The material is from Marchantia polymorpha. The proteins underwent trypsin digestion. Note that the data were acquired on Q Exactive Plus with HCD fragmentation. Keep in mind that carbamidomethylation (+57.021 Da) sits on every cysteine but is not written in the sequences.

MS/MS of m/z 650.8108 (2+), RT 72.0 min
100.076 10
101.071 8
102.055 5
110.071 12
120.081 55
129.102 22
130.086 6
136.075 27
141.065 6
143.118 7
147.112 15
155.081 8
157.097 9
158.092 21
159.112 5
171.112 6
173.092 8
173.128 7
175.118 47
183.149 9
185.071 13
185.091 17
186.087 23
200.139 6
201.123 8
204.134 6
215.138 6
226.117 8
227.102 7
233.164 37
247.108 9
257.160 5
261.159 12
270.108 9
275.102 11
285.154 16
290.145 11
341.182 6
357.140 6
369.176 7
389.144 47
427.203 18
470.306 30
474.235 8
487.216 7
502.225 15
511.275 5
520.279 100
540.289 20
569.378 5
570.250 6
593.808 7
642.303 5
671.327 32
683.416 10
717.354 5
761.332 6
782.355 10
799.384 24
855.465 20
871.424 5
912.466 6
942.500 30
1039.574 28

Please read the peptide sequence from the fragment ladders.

Neutral mass 1299.607 Da (precursor m/z 650.8108, 2+).

From a start of water plus a proton (19.018), the y ions read from the C-terminal end:
y1 175.118: +156.100 = R
y2 290.145: +115.027 = D
y3 427.203: +137.058 = H
y4 540.289: +113.086 = L/I
y5 671.327: +131.038 = M
y6 799.384: +128.057 = Q
y7 912.466: +113.082 = L/I
The last y ion falls 388.15 short of MH+, which corresponds to a gap of unknown composition

Starting from a proton (1.007), the b series reads from the N-terminus:
b ion 275.102: +274.095 = a gap of unknown composition
b ion 389.144: +114.042 = N
b ion 502.225: +113.081 = L/I
b ion 761.332: +259.107 = possibly C(+57.02) + V, or M + Q (order not shown)

These steps get as far as <274.095>NLQMLHDR, leaving the gaps open. Any L could be I.

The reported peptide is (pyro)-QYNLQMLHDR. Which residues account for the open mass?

The gap of 274.095 is (pyro)-QY, calculated 274.095.
Its calculated mass is 1299.603 Da, and the precursor gives 1299.607.

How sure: 0.99
Fragment matches: {"immonium Q": 101.071, "immonium H": 110.071, "immonium Y": 136.075, "y1-NH3": 158.092, "y1": 175.118, "a2": 247.108, "b2": 275.102, "y2": 290.145, "b3": 389.144, "y3": 427.203, "a4": 474.235, "b4": 502.225, "y4": 540.289, "y5": 671.327, "b6": 761.332, "y6-NH3": 782.355, "y6": 799.384, "y7": 912.466}
Probable second peptide in the scan: LFPSGDNVPVVR [z=2] - b2 261.159, y4 470.306, y5 569.378, y6 683.416, y8 855.465, y9 942.500